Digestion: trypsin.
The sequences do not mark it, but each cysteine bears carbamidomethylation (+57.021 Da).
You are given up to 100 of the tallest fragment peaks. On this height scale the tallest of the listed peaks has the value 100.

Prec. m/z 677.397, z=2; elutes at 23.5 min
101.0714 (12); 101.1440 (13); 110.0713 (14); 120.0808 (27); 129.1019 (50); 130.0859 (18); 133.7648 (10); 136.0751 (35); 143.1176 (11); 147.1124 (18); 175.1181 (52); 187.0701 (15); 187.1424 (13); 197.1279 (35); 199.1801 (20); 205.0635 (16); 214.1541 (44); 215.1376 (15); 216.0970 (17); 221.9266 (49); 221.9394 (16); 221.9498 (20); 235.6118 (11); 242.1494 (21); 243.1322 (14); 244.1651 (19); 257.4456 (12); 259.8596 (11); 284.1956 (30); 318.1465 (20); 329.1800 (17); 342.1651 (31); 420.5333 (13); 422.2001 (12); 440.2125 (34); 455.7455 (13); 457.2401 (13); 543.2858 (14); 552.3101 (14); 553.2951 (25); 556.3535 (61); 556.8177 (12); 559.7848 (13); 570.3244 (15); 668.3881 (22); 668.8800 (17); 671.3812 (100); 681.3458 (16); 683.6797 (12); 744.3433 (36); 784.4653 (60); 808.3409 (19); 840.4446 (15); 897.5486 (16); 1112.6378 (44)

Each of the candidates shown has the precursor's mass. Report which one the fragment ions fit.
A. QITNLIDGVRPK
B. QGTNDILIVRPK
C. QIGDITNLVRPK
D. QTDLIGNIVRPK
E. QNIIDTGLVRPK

QITNLIDGVRPK, choice A.

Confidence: probable
Peak labels: a1 at 101.0714, y1-H2O at 129.1019, y1-NH3 at 130.0859, y1 at 147.1124, int(IT-CO) at 187.1424, int(IT-H2O) at 197.1279, a2 at 214.1541, int(IT) at 215.1376, int(TN) at 216.0970, b2 at 242.1494, y2 at 244.1651, int(ITN) at 329.1800, b4-NH3 at 440.2125, b4 at 457.2401, b5-H2O at 552.3101, b5-NH3 at 553.2951, y5 at 556.3535, y10(2+) at 556.8177, b5 at 570.3244, p-H2O(2+) at 668.3881, p-NH3(2+) at 668.8800, y6 at 671.3812, y7 at 784.4653, y8 at 897.5486, y10 at 1112.6378